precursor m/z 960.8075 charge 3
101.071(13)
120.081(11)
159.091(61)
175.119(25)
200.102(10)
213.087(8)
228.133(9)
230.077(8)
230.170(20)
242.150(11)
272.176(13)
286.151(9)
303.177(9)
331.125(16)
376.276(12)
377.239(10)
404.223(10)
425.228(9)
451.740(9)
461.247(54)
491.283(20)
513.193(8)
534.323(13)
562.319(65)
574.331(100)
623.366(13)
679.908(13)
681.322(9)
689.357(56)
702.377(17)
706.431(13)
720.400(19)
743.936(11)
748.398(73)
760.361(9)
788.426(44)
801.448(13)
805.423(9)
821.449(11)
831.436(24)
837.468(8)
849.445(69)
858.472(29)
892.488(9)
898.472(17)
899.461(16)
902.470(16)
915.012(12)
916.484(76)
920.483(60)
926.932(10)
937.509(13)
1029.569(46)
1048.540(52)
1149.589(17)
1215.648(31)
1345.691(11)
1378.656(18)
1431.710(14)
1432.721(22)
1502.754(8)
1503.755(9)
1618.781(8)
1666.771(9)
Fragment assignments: {"175.119": "y_1+ +R", "303.177": "y_2+ +Q", "404.223": "y_3+ +T", "461.247": "y_4+ +G", "574.331": "y_5+ +L", "689.357": "y_6+ +D", "788.426": "y_7+ +V", "916.484": "y_8+ +Q", "1029.569": "y_9+ +L", "1215.648": "y_10+ +W", "1431.710": "y_12+ +SE", "1502.754": "y_13+ +A", "377.239": "b_1+ +(tmt)-F", "491.283": "b_2+ +N", "562.319": "b_3+ +A", "748.398": "b_4+ +W", "849.445": "b_5+ +T", "920.483": "b_6+ +A", "1048.540": "b_7+ +Q", "1149.589": "b_8+ +T", "1378.656": "b_10+ +ND", "286.151": "y_2-NH3+", "898.472": "y_8-H2O+", "899.461": "y_8-NH3+", "831.436": "b_5-H2O+", "902.470": "b_6-H2O+", "534.323": "a_3+", "720.400": "a_4+", "821.449": "a_5+", "892.488": "a_6+", "200.102": "int(AQ)", "228.133": "int(QV)", "230.077": "int(ND)", "242.150": "int(LQ)", "331.125": "int(TND)", "101.071": "Imm-Q", "120.081": "Imm-F", "159.091": "Imm-W", "230.170": "whole tag", "1432.721": "y_12+ isotope", "1503.755": "y_13+ isotope"}
Top hit: (tmt)-FNAWTAQTNDASEWLQVDLGTQR
Estimated confidence: secure
PTMs: a TMT 6/10/11-plex tag on the N-terminus
Formula: C124[13C]4H191N34[15N]O41
Theoretical neutral mass: 2879.4041 Da
Precursor mass error: -1.2 ppm
Bonds covered: 20 of 22

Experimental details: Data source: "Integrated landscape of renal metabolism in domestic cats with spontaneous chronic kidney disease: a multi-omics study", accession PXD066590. The sample comes from Felis catus. Experimental condition: material: kidney medulla. Digestion of the proteins employed trypsin. The instrument in this experiment was Orbitrap Fusion Lumos.